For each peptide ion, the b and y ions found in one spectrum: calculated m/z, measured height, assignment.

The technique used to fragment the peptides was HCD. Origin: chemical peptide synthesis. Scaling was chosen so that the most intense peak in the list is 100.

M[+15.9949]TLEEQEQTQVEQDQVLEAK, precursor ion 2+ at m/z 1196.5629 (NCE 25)
147.113;6 y1
218.150;38 y2
249.090;28 b2
347.193;50 y3
362.174;16 b3
460.277;72 y4
491.217;34 b4
559.345;25 y5
620.260;25 b5
687.404;25 y6
748.318;25 b6
802.430;28 y7
877.361;31 b7
930.489;50 y8
1005.419;31 b8
1059.532;100 y9
1072.521;16 y18^2
1106.467;22 b9
1158.600;78 y10
1234.526;19 b10
1286.659;50 y11
1333.594;41 b11
1387.706;72 y12
1462.637;16 b12
1515.765;50 y13
1644.807;41 y14
1705.722;6 b14
1772.866;22 y15
1901.909;16 y16
1932.849;6 b16

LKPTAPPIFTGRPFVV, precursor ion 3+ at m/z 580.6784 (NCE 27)
118.086;27 y1
217.155;7 y2
242.186;34 b2
304.692;60 b6^2
353.218;75 b7^2
388.227;3 y7^2
409.760;20 b8^2
461.276;7 y4
461.761;13 y8^2
483.295;11 b9^2
511.324;21 b5
533.818;6 b10^2
566.829;5 y10^2
608.377;19 b6
615.356;61 y11^2
617.377;3 y5
640.380;5 b12^2
650.874;4 y12^2
674.398;59 y6
705.429;6 b7
749.924;26 y14^2
762.440;29 b14^2
775.446;86 y7
811.974;37 b15^2
813.972;2 y15^2
818.513;54 b8
922.515;100 y8
965.582;7 b9
1035.599;11 y9
1132.651;9 y10
1229.704;4 y11
1300.741;2 y12

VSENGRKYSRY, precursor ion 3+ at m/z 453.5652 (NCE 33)
187.108;2 b2
425.214;1 y3
465.251;2 y7^2
522.273;11 y8^2
586.794;21 y9^2
588.278;2 y4
630.310;100 y10^2
716.373;2 y5

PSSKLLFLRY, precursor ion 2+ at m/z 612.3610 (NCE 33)
182.081;38 y1
185.092;87 b2
272.124;43 b3
338.182;42 y2
400.219;54 b4
451.266;39 y3
513.303;43 b5
598.335;100 y4

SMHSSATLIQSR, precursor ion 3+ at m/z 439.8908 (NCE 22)
175.119;3 y1
195.608;3 y3^2
252.150;26 y4^2
262.151;18 y2
308.692;6 y5^2
351.647;6 b7^2
356.139;2 b3
359.216;2 y6^2
390.210;100 y3
408.189;9 b8^2
443.171;2 b4
464.731;4 b9^2
503.294;84 y4
530.203;2 b5
601.240;11 b6
616.378;22 y5
702.288;34 b7
717.425;3 y6
815.372;34 b8
928.456;3 b9

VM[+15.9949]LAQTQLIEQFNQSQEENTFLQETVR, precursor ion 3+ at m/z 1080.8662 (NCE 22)
175.119;40 y1
375.235;60 y3
504.278;80 y4
559.291;40 b5
632.336;100 y5
660.339;40 b6
745.420;80 y6
788.397;40 b7
892.489;80 y7
901.481;60 b8
911.932;40 y15^2
985.466;40 y16^2
993.536;40 y8
1014.565;80 b9
1049.495;60 y17^2
1107.579;60 y9
1114.017;60 y18^2
1143.608;40 b10
1236.622;60 y10
1365.664;40 y11
1418.735;40 b12